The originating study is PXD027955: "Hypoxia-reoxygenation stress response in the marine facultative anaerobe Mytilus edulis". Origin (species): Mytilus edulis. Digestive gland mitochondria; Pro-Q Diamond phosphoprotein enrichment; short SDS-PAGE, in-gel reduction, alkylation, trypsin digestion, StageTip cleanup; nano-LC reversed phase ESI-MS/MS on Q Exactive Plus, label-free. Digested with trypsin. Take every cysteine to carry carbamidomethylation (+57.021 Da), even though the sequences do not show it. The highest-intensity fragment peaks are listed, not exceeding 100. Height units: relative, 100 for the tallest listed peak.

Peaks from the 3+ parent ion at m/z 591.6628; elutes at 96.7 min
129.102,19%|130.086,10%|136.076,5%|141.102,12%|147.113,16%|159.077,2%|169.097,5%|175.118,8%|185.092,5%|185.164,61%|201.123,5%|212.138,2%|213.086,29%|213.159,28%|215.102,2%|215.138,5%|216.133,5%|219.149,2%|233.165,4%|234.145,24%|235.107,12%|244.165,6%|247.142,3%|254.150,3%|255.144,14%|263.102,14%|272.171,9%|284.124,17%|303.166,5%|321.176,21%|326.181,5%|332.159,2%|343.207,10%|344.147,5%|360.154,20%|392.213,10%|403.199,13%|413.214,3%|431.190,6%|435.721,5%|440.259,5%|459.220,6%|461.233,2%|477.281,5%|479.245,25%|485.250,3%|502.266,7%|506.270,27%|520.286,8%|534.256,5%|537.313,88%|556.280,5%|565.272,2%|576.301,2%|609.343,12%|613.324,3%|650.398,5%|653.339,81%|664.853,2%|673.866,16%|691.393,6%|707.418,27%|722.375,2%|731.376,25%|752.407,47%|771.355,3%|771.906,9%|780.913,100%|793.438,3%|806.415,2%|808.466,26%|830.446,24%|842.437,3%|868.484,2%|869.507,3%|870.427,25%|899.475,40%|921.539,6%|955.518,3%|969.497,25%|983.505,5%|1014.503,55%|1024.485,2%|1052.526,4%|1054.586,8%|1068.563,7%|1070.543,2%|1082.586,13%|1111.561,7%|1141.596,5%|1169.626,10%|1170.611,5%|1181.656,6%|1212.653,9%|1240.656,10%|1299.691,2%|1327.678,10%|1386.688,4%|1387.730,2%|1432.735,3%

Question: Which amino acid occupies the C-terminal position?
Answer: Lysine, K.

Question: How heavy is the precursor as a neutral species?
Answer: Multiplying (m/z − 1.00728) by 3 gives a neutral mass of 1771.967 Da.

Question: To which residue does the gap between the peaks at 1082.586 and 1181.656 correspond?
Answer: Delta = 99.070; match: valine (V) (residue mass 99.068).

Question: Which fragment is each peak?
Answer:
147.113  y1
234.145  y2
321.176  y3
392.213  y4
479.245  y5
691.393  y7
609.343  y11++
673.866  y12++
731.376  y13++
780.913  y14++
830.446  y15++
213.159  b2
1082.586  b9
1181.656  b10
129.102  y1-H2O
130.086  y1-NH3
216.133  y2-H2O
303.166  y3-H2O
461.233  y5-H2O
664.853  y12-H2O++
722.375  y13-H2O++
771.906  y14-H2O++
185.164  a2
1054.586  a9
344.147  internal VDE

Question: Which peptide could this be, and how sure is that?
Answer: IVVDELRQEVISASSK
Posterior probability: 0.99
Lower-ranked matches: n/a
Looks chimeric with: APDFVFYAPR/2 at m/z 591.80, with b2 169.097, y1 175.118, y2 272.171, b3 284.124, y3 343.207, b4 431.190, y4 506.270, y5 653.339, y6 752.407, y7 899.475, y8 1014.503, y9 1111.561